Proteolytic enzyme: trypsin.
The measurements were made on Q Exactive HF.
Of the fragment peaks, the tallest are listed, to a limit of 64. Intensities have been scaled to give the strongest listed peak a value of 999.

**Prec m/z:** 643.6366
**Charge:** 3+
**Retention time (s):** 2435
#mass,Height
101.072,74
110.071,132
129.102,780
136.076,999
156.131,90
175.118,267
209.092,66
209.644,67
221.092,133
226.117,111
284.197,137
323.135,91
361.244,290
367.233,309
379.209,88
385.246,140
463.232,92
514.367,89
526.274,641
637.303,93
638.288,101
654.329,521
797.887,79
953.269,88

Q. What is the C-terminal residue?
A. R (arginine).

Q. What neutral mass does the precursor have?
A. 1927.888 Da, where the mass equals 3 times (m/z − 1.00728).

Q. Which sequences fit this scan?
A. YGNKYYEDNKQFFGR (near certain)

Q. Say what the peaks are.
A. 175.118 y1 | 379.209 y3 | 526.274 y4 | 654.329 y5 | 797.887 y12²⁺ | 221.092 b2 | 463.232 b4 | 638.288 b10²⁺ | 637.303 y5-NH3 | 101.072 imm(Q) | 136.076 imm(Y)

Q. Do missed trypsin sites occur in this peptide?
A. 2 left uncut: after K4 and K10.

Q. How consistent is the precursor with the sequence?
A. theoretical_mz=643.6357; error=+1.4 ppm.

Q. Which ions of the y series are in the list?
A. y1, y3, y4, y5 and y12.